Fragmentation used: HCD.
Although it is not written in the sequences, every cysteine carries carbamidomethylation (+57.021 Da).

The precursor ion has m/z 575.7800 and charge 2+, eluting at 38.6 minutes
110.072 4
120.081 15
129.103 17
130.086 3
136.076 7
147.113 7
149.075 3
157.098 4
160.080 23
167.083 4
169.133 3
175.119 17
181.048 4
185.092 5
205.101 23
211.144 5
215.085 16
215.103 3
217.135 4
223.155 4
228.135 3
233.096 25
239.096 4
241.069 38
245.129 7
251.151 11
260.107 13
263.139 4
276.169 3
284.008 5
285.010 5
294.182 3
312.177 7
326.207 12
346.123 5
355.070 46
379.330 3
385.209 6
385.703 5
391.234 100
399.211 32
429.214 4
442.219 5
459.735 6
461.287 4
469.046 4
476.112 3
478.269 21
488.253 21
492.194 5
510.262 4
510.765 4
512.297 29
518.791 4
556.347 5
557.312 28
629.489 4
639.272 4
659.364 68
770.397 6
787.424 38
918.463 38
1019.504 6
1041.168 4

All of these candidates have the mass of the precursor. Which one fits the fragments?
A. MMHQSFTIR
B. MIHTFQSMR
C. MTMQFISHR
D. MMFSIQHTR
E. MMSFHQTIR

Result: C, MTMQFISHR. Matched b and y ions per candidate: 4 for A, 4 for B, 13 for C, 4 for D and 3 for E.

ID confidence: almost certain
Peak identities: y1 (175.119), y2 (312.177), y3 (399.211), y4 (512.297), y5 (659.364), y6 (787.424), y7 (918.463), y7^2+ (459.735), y8 (1019.504), y8^2+ (510.262), b2 (233.096), b4 (492.194), b5 (639.272), y6-17 (770.397), y6-18^2+ (385.209), y6-17^2+ (385.703), b2-18 (215.085), b3-18 (346.123), a2 (205.101), int(MQ) (260.107), imm(H) (110.072), imm(F) (120.081), y8^2+ 13C (510.765)